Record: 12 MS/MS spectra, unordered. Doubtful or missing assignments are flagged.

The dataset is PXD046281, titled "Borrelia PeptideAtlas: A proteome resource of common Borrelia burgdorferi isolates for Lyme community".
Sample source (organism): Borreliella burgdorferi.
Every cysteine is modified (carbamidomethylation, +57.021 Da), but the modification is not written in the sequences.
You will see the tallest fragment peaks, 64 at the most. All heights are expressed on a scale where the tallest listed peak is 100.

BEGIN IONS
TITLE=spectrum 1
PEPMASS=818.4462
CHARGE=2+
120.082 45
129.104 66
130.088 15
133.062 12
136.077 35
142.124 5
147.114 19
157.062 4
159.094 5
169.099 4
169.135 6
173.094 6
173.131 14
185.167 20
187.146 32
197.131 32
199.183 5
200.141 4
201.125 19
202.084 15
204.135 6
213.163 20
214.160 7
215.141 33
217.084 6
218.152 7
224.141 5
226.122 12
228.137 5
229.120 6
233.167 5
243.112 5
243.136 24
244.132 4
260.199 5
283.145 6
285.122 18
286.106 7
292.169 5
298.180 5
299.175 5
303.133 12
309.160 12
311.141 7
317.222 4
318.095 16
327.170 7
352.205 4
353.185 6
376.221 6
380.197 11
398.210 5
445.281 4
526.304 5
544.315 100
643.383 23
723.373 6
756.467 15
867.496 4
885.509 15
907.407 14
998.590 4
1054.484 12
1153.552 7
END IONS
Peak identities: no assignments
Top hit: none found
Neutral mass: 1634.878 Da

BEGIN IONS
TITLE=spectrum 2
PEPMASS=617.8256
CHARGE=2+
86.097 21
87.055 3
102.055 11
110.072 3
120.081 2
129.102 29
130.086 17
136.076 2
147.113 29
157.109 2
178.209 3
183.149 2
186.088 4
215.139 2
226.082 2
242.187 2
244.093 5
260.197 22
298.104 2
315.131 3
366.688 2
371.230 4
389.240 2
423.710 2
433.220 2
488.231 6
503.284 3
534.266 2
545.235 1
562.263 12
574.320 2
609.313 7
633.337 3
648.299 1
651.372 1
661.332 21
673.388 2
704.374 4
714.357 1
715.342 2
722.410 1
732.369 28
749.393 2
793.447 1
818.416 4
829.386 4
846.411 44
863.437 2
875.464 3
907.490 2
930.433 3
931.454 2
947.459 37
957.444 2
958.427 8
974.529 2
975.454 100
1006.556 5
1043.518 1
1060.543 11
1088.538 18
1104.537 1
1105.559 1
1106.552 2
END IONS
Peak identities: no assignments
Top hit: no reliable match
Neutral mass: 1233.637 Da

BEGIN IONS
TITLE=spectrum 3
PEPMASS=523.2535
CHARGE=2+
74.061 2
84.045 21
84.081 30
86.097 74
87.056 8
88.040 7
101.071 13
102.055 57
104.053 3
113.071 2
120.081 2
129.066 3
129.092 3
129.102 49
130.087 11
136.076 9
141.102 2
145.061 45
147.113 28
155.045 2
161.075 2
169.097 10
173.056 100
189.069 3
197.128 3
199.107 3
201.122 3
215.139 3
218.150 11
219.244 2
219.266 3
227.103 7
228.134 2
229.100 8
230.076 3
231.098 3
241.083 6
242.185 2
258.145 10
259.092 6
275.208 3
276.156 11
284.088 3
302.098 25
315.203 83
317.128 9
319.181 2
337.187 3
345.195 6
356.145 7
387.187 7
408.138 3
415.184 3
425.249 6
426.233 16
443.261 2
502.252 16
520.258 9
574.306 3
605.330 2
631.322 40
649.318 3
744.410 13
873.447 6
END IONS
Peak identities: 147.113: y1+ +K | 218.150: y2+ +A | 315.203: y3+ +P | 443.261: y4+ +Q | 574.306: y5+ +M | 631.322: y6+ +G | 744.410: y7+ +L | 873.447: y8+ +E | 129.102: y1-H2O+ | 130.087: y1-NH3+ | 201.122: y2-NH3+ | 425.249: y4-H2O+ | 426.233: y4-NH3+ | 317.128: internal GMQ | 84.045: imm E-H2O | 84.081: imm K-NH3 | 86.097: imm L/I | 101.071: imm Q | 102.055: imm E | 104.053: imm M
Top hit: [+42.0106]-EELGMQPAK at M+1, firm, 99%
Modifications: acetylation on the N-terminus
Elemental formula: C44H73N11O16S
Neutral mass: 1044.492 Da (M+1 peak)
Residues whose order the peaks leave open: none

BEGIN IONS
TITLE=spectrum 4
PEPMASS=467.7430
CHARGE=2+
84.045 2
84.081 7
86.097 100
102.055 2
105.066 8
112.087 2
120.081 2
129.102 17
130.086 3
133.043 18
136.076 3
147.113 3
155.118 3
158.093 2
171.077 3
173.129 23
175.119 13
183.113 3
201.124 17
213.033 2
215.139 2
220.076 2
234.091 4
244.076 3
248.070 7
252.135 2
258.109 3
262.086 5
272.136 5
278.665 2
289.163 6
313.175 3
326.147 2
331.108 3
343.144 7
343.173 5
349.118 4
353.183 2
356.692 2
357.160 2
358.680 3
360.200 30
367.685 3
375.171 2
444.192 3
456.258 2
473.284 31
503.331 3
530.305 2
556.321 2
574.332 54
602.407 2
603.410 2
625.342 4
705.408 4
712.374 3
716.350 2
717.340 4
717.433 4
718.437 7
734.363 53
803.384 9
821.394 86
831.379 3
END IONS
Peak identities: 147.113: y1+ +K | 574.332: y5+ | 734.363: y6+ +C | 367.685: y6++ | 821.394: y7+ +S | 201.124: b2+ +IS | 129.102: y1-H2O+ | 130.086: y1-NH3+ | 717.340: y6-NH3+ | 803.384: y7-H2O+ | 183.113: b2-H2O+ | 343.144: b3-H2O+ | 173.129: a2+ | 220.076: internal SC-CO | 248.070: internal SC | 272.136: internal RN[+0.9840] | 84.081: imm K-NH3 | 86.097: imm L/I | 112.087: imm R-NH3 | 133.043: imm C(cam)
Top hit: ISCGVRN[+0.9840]K, firm, 99%
Modifications: deamidation on N7
Elemental formula: C37H67N13O13S
Neutral mass: 933.471 Da
Residues whose order the peaks leave open: G4-N7

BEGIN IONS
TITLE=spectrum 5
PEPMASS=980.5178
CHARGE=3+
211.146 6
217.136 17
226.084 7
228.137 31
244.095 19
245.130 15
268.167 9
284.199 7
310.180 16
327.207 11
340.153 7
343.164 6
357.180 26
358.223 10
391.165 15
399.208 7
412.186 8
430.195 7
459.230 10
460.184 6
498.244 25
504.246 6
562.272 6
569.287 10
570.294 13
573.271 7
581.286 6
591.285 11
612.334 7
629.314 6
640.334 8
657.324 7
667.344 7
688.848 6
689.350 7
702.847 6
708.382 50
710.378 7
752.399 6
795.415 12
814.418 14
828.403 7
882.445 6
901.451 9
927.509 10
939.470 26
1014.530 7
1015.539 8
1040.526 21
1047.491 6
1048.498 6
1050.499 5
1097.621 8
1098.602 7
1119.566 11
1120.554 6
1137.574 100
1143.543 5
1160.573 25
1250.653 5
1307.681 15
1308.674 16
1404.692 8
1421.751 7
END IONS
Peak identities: no assignments
Top hit: unassigned
Neutral mass: 2938.532 Da

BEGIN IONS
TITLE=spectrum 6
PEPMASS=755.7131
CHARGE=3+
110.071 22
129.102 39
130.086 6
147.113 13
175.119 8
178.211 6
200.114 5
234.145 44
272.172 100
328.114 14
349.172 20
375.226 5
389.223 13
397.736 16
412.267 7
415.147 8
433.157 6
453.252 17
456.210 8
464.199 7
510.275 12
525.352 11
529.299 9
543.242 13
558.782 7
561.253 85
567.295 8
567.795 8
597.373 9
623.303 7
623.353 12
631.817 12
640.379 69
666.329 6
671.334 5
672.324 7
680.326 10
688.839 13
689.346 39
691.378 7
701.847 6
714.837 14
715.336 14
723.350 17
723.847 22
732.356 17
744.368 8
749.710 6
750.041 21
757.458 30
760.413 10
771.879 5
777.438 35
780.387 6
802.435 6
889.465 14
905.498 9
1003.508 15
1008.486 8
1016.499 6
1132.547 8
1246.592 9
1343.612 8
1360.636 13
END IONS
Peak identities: 147.113: y1+ +K | 234.145: y2+ +S | 349.172: y3+ +D | 464.199: y4+ +D | 561.253: y5+ +P | 689.346: y6+ +K | 802.435: y7+ +I | 889.465: y8+ +S | 1003.508: y9+ +N | 1132.547: y10+ +E | 1246.592: y11+ +N | 1360.636: y12+ +N | 905.498: b7+ | 453.252: b7++ | 510.275: b8++ +N | 567.295: b9++ +N | 631.817: b10++ +E | 688.839: b11++ +N | 732.356: b12++ +S | 1016.499: b17++ | 129.102: y1-H2O+ | 130.086: y1-NH3+ | 543.242: y5-H2O+ | 671.334: y6-H2O+ | 672.324: y6-NH3+ | 1343.612: y12-NH3+ | 558.782: b9-NH3++ | 623.303: b10-NH3++ | 680.326: b11-NH3++ | 723.350: b12-H2O++ | 723.847: b12-NH3++ | 780.387: b13-NH3++ | 749.710: precursor-H2O+++ | 750.041: precursor-NH3+++ | 328.114: internal PDD | 415.147: internal PDDS | 456.210: internal KPDD | 110.071: imm H | 567.795: b9++ isotope
Top hit: [+42.0106]-RVLLDHQ[+0.9840]NNENSIKPDDSK, good, 85% or other, speculative, 15%
Modifications: acetylation on the N-terminus and deamidation on Q7
Elemental formula: C94H153N29O36
Neutral mass: 2264.117 Da
Residues whose order the peaks leave open: R1-Q7

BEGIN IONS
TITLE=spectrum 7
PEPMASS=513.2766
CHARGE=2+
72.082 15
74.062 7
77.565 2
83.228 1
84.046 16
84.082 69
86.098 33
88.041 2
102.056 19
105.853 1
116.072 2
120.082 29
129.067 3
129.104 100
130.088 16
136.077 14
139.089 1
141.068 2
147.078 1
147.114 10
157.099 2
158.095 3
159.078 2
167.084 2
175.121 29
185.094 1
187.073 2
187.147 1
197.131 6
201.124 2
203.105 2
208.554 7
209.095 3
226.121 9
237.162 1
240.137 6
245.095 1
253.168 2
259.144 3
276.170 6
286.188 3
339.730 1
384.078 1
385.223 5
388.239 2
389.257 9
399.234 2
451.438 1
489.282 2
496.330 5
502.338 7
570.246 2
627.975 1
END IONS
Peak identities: no assignments
Top hit: unknown
Neutral mass: 1024.539 Da

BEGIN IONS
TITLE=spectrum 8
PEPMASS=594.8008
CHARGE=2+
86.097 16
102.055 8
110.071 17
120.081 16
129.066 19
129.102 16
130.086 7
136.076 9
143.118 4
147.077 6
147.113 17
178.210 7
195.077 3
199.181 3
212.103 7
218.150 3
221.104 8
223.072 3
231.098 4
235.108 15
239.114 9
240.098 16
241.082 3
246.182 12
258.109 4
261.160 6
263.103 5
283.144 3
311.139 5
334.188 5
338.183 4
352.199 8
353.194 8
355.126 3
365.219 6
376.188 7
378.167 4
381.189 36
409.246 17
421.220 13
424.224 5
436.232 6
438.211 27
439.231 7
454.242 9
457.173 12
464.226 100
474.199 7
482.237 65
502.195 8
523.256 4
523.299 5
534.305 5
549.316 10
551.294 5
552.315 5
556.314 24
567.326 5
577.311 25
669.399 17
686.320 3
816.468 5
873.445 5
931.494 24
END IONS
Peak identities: 147.113: y1+ +K | 246.182: y2+ +V | 409.246: y3+ +Y | 556.314: y4+ +F | 669.399: y5+ +I | 816.468: y6+ +F | 931.494: y7+ +N[+0.9840] | 258.109: b2+ +EQ | 129.102: y1-H2O+ | 130.086: y1-NH3+ | 240.098: b2-H2O+ | 241.082: b2-NH3+ | 355.126: b3-H2O+ | 502.195: b4-H2O+ | 102.055: a1+ | 376.188: internal N[+0.9840]FI | 424.224: internal IFY | 523.256: internal N[+0.9840]FIF | 523.299: internal IFYV | 86.097: imm L/I | 120.081: imm F | 136.076: imm Y
Top hit: EQN[+0.9840]FIFYVK, firm, 99%
Modifications: deamidation on N3
Elemental formula: C58H81N11O16
Neutral mass: 1187.587 Da
Residues whose order the peaks leave open: E1-Q2

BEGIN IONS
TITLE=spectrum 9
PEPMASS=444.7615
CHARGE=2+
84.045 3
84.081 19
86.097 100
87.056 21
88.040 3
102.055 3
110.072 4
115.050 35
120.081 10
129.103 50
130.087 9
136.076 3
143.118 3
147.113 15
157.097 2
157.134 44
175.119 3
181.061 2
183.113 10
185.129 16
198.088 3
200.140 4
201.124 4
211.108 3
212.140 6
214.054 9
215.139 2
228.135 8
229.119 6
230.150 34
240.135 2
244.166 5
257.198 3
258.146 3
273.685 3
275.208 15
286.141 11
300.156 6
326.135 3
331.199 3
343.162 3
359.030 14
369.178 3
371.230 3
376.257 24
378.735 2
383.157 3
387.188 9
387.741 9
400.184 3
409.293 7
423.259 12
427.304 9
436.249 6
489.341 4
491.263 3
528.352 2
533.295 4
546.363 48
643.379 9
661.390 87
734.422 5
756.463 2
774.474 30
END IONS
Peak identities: 147.113: y1+ +K | 275.208: y2+ +K | 376.257: y3+ +T | 489.341: y4+ +I | 546.363: y5+ +G | 273.685: y5++ | 661.390: y6+ +D | 331.199: y6++ | 774.474: y7+ +L | 387.741: y7++ | 129.103: y1-H2O+ | 130.087: y1-NH3+ | 257.198: y2-H2O+ | 528.352: y5-H2O+ | 643.379: y6-H2O+ | 756.463: y7-H2O+ | 378.735: y7-H2O++ | 201.124: internal LD-CO | 212.140: internal TK-H2O | 215.139: internal IT | 229.119: internal LD | 230.150: internal TK | 286.141: internal LDG | 387.188: internal DGIT | 84.081: imm K-NH3 | 86.097: imm L/I | 88.040: imm D
Top hit: [+42.0106]-ALDGITKK at M+1, good, 90%
Modifications: acetylation on the N-terminus
Elemental formula: C39H70N10O13
Neutral mass: 887.508 Da (M+1 peak)
Residues whose order the peaks leave open: none

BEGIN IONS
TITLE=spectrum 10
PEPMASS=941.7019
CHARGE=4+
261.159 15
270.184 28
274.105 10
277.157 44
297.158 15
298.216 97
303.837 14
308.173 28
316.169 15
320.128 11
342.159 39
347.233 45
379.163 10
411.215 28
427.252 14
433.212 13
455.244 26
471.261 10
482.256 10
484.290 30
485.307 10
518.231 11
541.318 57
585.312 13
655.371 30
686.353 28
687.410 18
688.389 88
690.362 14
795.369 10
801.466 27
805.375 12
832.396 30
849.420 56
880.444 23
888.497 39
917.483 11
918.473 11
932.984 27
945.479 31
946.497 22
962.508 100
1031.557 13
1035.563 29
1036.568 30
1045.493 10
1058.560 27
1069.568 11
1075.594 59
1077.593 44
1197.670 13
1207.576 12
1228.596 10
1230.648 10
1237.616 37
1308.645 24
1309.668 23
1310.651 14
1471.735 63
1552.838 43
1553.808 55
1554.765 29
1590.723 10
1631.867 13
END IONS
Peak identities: no assignments
Top hit: no reliable match
Neutral mass: 3762.778 Da

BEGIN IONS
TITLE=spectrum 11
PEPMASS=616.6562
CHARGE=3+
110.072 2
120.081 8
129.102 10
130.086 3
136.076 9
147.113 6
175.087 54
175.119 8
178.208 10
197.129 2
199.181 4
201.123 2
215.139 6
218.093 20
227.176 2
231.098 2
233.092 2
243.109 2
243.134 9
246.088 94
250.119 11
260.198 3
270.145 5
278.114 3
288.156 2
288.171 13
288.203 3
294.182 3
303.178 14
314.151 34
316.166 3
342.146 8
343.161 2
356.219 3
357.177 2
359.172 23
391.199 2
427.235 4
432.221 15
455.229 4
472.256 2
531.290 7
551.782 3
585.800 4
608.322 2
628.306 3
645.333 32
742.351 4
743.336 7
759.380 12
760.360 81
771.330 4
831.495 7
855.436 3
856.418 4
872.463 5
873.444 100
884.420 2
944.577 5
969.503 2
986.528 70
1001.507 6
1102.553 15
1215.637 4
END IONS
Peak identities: 175.119: y1+ +R | 303.178: y3+ +GA | 432.221: y4+ +E | 531.290: y5+ +V | 645.333: y6+ +N | 760.360: y7+ +D | 873.444: y8+ +L | 986.528: y9+ +I | 628.306: y6-NH3+ | 742.351: y7-H2O+ | 743.336: y7-NH3+ | 855.436: y8-H2O+ | 856.418: y8-NH3+ | 969.503: y9-NH3+ | 199.181: internal IL-CO | 227.176: internal IL | 343.161: internal LDN | 357.177: internal VEGA
Top hit: [+42.0106]-SGTKIM[+15.9949]WILDNVEGAR, fair, 70% or [+42.0106]-SGTKIMW[+15.9949]ILDNVEGAR, speculative, 15%
The peaks do not settle the modification site.
Neutral mass: 1846.947 Da

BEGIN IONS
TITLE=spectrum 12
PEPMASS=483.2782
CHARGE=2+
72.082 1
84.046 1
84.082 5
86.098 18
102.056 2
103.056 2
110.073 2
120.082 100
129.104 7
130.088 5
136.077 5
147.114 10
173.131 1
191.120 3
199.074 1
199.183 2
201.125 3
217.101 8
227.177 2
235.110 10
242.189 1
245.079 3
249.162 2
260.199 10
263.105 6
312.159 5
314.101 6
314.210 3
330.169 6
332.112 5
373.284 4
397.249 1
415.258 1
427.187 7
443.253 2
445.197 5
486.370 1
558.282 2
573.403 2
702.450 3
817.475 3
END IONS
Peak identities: no assignments
Top hit: unidentified
Neutral mass: 964.542 Da